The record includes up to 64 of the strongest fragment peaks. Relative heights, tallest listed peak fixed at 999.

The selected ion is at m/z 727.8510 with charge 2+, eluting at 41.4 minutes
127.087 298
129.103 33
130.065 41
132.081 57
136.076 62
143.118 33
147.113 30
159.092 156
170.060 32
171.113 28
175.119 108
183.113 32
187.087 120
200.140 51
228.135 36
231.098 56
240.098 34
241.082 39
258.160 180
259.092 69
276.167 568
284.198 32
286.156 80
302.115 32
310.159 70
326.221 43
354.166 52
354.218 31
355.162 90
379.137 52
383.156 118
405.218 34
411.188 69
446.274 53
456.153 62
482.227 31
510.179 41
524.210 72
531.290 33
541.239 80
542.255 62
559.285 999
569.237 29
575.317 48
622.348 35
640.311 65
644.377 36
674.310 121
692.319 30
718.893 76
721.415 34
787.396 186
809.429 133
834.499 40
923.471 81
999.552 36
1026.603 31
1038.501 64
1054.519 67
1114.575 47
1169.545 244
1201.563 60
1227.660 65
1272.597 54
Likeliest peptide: VWDD(-18.01)GIIDPADTR (80%) / VWD(-18.01)DGIIDPADTR (5%) / other (15%)
The doubt is over which residue is modified.
Source protein: Methylcrotonoyl-CoA carboxylase beta chain, mitochondrial (MCCC2, Q9HCC0); Position in protein: 526-538; Taxon: Homo sapiens; Precursor neutral mass: 1453.687 Da
Peaks accounted for, assuming the first: internal GI-CO (143.118), Imm-W (159.092), internal GI (171.113), y1 (175.119), a2 (258.160), y2 (276.167), internal GII (284.198), b2 (286.156), internal WD (302.115), internal DD(-18.01)GI (383.156), internal WDD(-18.01)G (456.153), y5-NH3 (542.255), y5 (559.285), y6 (674.310), y7 (787.396), y10 (1054.519), y11 (1169.545)

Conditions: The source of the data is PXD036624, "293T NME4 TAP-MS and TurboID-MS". The material is from Homo sapiens. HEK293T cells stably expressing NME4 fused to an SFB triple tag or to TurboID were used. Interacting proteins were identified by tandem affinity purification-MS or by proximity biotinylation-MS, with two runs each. The protease here was trypsin. Precursors were fragmented using HCD; instrument: Q Exactive HF.